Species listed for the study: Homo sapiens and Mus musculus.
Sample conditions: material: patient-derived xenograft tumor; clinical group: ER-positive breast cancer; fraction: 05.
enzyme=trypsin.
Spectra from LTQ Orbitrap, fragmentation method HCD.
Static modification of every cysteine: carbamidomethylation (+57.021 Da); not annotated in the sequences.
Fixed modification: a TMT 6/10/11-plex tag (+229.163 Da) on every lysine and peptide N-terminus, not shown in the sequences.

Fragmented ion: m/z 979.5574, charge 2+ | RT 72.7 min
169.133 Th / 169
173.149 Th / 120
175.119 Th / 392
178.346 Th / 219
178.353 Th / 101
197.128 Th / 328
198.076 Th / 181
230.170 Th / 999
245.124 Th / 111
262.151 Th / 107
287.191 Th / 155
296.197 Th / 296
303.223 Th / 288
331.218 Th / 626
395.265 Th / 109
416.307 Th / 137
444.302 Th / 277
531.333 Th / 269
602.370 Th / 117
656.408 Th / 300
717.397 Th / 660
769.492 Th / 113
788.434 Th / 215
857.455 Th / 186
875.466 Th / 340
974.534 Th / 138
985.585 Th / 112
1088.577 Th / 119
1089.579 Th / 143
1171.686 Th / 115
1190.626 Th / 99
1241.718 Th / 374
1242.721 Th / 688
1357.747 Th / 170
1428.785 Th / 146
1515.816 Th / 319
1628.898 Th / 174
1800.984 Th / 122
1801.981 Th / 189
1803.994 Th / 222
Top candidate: TLSADASVNTLPVVVSR (confidence 99%)
Elemental formula: C82[13C]4H149N22[15N]O28; Monoisotopic mass: 1957.1047 Da; Error: -2.3 ppm; Intensity explained: 68%; Protein: La-related protein 4B (LARP4B, Q92615); Organism: Homo sapiens; Neutral mass: 1957.100 Da; Residues whose order the peaks leave open: P12-V15
Fragment matches: y1 +R = 175.12; y2 +S = 262.15; y6 = 656.41; y7 +L = 769.49; y12 = 1241.72; b1 +T = 331.22; b2 +L = 444.30; b3 +S = 531.33; b4 +A = 602.37; b5 +D = 717.40; b6 +A = 788.43; b7 +S = 875.47; b8 +V = 974.53; b9 +N = 1088.58; y2-NH3 = 245.12; b7-H2O = 857.46; a1 = 303.22; a2 = 416.31; internal PV-CO = 169.13; internal PV = 197.13; internal PVV = 296.20; internal PVVV = 395.27; cleaved tag = 230.17; b9 isotope = 1089.58